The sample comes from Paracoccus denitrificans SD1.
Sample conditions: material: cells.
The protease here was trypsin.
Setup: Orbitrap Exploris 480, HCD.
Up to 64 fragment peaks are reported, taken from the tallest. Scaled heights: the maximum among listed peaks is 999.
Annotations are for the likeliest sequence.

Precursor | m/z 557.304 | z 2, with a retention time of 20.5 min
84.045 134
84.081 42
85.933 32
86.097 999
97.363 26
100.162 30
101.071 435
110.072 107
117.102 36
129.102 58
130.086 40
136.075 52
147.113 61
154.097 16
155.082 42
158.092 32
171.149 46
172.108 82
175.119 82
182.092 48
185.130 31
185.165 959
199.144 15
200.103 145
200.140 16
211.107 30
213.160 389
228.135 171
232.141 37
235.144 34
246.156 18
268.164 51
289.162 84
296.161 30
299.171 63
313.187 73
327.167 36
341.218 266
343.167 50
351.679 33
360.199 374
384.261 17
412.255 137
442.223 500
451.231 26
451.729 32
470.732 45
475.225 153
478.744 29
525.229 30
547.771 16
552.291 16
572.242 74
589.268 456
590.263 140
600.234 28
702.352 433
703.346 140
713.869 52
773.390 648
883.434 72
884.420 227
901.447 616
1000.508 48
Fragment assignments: y1 +R (175.119), y2 +G (232.141), y3 +G (289.162), y4 +A (360.199), y5 +D (475.225), y6 +N (589.268), y7 +I (702.352), y7 2+ (351.679), y8 +A (773.390), y9 +Q (901.447), y9 2+ (451.231), y10 +V (1000.508), b2 +IV (213.160), b3 +Q (341.218), b4 +A (412.255), y1-NH3 (158.092), y6-NH3 (572.242), y9-H2O (883.434), y9-NH3 (884.420), y9-H2O 2+ (442.223), a2 (185.165), a4 (384.261), QA-CO internal (172.108), AI internal (185.130), QA internal (200.103), VQ-CO internal (200.140), VQ internal (228.135), VQA internal (299.171), QAI internal (313.187), immonium Q-NH3 (84.045), immonium L/I (86.097), immonium Q (101.071)
Candidate peptides:
#1 IVQAINDAGGR: 0.99
Chemical formula: C46H80N16O16
Backbone bonds with an ion: 10 of 10
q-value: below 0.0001
Protein: Acetylglutamate kinase (argB, A1B0E7)
Protein positions: 114-124
Organism: Paracoccus denitrificans